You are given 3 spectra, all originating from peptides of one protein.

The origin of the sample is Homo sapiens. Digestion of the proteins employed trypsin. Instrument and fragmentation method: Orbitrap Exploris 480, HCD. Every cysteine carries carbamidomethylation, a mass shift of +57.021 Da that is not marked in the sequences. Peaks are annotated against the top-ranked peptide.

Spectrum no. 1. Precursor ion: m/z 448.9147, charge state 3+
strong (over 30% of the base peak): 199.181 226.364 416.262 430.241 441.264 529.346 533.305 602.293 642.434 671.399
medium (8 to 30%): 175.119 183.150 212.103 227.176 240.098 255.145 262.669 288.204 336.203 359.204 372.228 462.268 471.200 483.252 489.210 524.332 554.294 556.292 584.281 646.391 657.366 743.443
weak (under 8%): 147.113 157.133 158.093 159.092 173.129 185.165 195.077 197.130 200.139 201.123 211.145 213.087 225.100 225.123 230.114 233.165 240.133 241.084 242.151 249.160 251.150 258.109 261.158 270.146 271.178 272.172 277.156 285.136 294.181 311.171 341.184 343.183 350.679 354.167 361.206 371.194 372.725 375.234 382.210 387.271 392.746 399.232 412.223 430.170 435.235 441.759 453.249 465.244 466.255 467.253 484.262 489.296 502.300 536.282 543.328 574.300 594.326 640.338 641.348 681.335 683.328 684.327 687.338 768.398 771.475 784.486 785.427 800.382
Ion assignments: 158.09 [y1-NH3], 175.12 [y1], 225.10 [b2], 271.18 [y2-NH3], 288.20 [y2], 372.23 [y7²⁺], 375.23 [y3], 462.27 [y4], 471.20 [b4-H2O], 489.21 [b4], 533.31 [y5], 574.30 [a5], 584.28 [b5-H2O], 602.29 [b5], 646.39 [y6], 681.34 [b6-H2O], 743.44 [y7]
Peptide: HSYTLPIASSIR
Confidence: 0.99
Probable second peptide in the scan: TPAAAAAMNLASPR [z=3] - 270.15 [b3], 272.17 [y2], 341.18 [b4], 359.20 [y3], 412.22 [b5], 430.24 [y4], 543.33 [y5], 554.29 [b7], 657.37 [y6]

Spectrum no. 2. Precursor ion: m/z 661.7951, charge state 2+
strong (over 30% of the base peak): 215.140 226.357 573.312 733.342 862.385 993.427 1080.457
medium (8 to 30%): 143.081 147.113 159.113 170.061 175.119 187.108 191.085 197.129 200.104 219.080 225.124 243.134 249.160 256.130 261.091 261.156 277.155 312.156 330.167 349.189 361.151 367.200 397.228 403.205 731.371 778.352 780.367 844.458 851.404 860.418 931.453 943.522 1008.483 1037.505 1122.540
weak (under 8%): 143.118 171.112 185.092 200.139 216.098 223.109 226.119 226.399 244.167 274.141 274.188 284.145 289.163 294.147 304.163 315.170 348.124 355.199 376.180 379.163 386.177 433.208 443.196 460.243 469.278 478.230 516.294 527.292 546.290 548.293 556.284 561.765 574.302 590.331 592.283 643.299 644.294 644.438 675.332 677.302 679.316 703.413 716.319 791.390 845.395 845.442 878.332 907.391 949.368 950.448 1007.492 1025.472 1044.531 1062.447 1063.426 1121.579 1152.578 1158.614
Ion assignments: 143.12 [internal GL-CO], 171.11 [internal GL], 175.12 [y1], 191.09 [internal SM-CO], 215.14 [a2], 219.08 [internal SM], 225.12 [b2-H2O], 243.13 [b2], 261.09 [internal ME], 289.16 [y2], 312.16 [b3-H2O], 330.17 [b3], 348.12 [internal SME], 386.18 [y3-NH3], 403.21 [y3], 443.20 [b4-H2O], 516.29 [y4], 556.28 [y5-NH3], 573.31 [y5], 716.32 [y6-NH3], 733.34 [y6], 862.39 [y7], 993.43 [y8], 1062.45 [y9-H2O], 1063.43 [y9-NH3], 1080.46 [y9]
Peptide: ELSMECGLNNR
Confidence: 0.99
Probable second peptide in the scan: YSQVLANGLDNK [z=2] - 147.11 [y1], 261.16 [y2], 376.18 [y3], 379.16 [b3], 478.23 [b4], 546.29 [y5], 731.37 [y7], 844.46 [y8], 943.52 [y9], 1158.61 [y11]

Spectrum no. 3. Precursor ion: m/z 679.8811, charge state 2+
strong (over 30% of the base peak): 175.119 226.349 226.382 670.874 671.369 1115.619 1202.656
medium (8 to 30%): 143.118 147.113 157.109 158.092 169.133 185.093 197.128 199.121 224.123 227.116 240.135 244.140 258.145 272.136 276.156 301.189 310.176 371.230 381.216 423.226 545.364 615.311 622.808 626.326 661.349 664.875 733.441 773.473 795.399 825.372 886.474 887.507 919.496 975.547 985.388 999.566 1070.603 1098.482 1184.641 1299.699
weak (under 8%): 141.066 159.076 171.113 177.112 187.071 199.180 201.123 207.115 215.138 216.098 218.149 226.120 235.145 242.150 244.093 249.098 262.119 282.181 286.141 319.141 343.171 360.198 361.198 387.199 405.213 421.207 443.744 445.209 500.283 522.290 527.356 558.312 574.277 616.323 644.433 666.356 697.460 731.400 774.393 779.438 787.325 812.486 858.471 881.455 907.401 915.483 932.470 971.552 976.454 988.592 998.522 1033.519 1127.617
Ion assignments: 157.11 [y1-H2O], 158.09 [y1-NH3], 175.12 [y1], 227.12 [b2-NH3], 242.15 [internal LAG], 244.14 [b2], 272.14 [y3-NH3], 286.14 [internal VGE], 343.17 [y4-NH3], 360.20 [y4], 387.20 [b7²⁺], 423.23 [y8-NH3²⁺], 443.74 [b8²⁺], 500.28 [b9²⁺], 558.31 [y11²⁺], 626.33 [b6], 670.87 [precursor-H2O²⁺], 671.37 [precursor-NH3²⁺], 733.44 [y7], 886.47 [b8], 919.50 [y9], 999.57 [b9], 1070.60 [b10], 1115.62 [y11], 1127.62 [b11], 1184.64 [b12], 1202.66 [y12]
Peptide: RSPVGEFLLAGGR
Confidence: 0.99

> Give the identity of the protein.
Tuberin (TSC2, P49815).